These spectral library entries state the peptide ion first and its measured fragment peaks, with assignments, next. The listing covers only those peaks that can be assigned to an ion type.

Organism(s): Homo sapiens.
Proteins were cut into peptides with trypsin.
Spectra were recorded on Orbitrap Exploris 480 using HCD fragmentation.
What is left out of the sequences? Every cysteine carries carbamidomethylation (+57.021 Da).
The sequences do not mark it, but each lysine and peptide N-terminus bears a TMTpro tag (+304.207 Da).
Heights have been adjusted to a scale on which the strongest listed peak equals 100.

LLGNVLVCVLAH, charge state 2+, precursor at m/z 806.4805
110.071;40 immonium H
156.076;100 y(1)
209.103;7 y(2)-H2O
227.114;43 y(2)
232.111;5 internal VC-CO
260.106;6 internal VC
305.214;19 cleaved tag
340.197;13 y(3)
373.189;7 internal LVC
390.303;7 a(1)
418.298;30 b(1)
531.382;14 b(2)
588.403;7 b(3)
674.453;4 a(4)
702.446;45 b(4)
801.514;61 b(5)
914.599;24 b(6)
1013.666;16 b(7)
1173.701;8 b(8)
1272.765;6 b(9)
Estimated probability: 99%

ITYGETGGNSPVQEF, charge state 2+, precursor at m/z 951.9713
120.081;64 immonium F
136.075;36 immonium Y
166.086;73 y(1)
266.150;10 internal SPV-H2O
277.118;35 y(2)-H2O
284.160;9 internal SPV
305.214;52 cleaved tag
316.125;12 internal GGNS
325.186;58 internal PVQ
390.303;42 a(1)
405.176;53 y(3)-H2O
406.159;7 y(3)-NH3
412.219;12 internal SPVQ
418.298;100 b(1)
423.187;14 y(3)
454.228;23 internal PVQE
519.345;37 b(2)
619.308;15 y(5)
654.415;7 a(3)
664.398;10 b(3)-H2O
682.409;43 b(3)
739.429;36 b(4)
840.479;13 a(5)
868.471;77 b(5)
969.519;33 b(6)
1026.540;21 b(7)
1083.561;31 b(8)
1169.610;14 a(9)
1197.604;29 b(9)
1256.644;15 a(10)
1257.645;19 a(10) iso1
1266.625;18 b(10)-H2O
1284.637;31 b(10)
1285.642;41 b(10) iso1
Estimated probability: 99%

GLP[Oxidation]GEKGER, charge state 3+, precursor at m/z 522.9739
112.087;6 immonium R-NH3
157.108;4 y(1)-H2O
158.092;9 y(1)-NH3
175.119;64 y(1)
305.214;100 cleaved tag
344.156;5 y(3)-NH3
361.182;5 y(3)
362.235;23 b(1)
397.247;12 y(4)(2+)
447.324;10 a(2)
475.319;42 b(2)
546.801;19 y(7)(2+)
603.872;8 b(6)(2+)
632.384;4 b(7)(2+)
645.387;7 b(4)
746.435;3 a(5)
774.431;13 b(5)
793.481;4 y(4)
979.547;4 y(6)
1075.566;6 y(7)-NH3
1092.595;40 y(7)
Estimated probability: 90%

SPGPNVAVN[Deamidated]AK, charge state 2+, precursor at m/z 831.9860
305.214;74 cleaved tag
364.251;24 a(1)
392.245;100 b(1)
451.320;56 y(1)
465.246;18 internal PGPNV
522.356;47 y(2)
536.283;12 internal PGPNVA
637.383;31 y(3)
736.452;24 y(4)
757.409;11 b(5)
807.488;33 y(5)
856.483;16 b(6)
1271.725;18 y(10)
Estimated probability: 99%